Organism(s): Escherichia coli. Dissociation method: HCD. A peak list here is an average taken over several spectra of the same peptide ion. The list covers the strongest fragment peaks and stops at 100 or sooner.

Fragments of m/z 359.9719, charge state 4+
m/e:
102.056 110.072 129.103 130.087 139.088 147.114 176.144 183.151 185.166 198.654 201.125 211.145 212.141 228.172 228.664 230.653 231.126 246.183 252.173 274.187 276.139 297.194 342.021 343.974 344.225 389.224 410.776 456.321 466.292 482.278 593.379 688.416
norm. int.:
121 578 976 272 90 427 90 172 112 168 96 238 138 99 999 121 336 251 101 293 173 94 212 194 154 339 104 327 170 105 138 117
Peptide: M(ox)KIVEVKHPLVK (0.99)
Mods: oxidation on M1 | Molecular formula: C66H117N17O16S | Calculated mass: 1435.8585 Da | Backbone bonds with an ion: 7 of 11 | Source protein: Uracil phosphoribosyltransferase (upp, P0A8F0) | Protein's organism: Escherichia coli | Order not shown by the fragments: M1-K2, V4-E5, V6-K7, P9-L10
Annotation: {"y1 +K": 147.114, "y2 +V": 246.183, "y4 +PL": 456.321, "y4²⁺": 228.664, "y5 +H": 593.379, "y5²⁺": 297.194, "y7²⁺ +VK": 410.776, "y7³⁺": 274.187, "b2 +M(ox)K": 276.139, "b3 +I": 389.224, "y1-H2O": 129.103, "y1-NH3": 130.087, "y2-H2O": 228.172, "y8-H2O²⁺": 466.292, "b2-CH4SO": 212.141, "b8-H2O²⁺": 482.278, "prec-CH4SO⁴⁺": 343.974, "internal PL-CO": 183.151, "internal PL": 211.145, "immonium E": 102.056, "immonium H": 110.072, "prec-CH4SO⁴⁺ 13C": 344.225}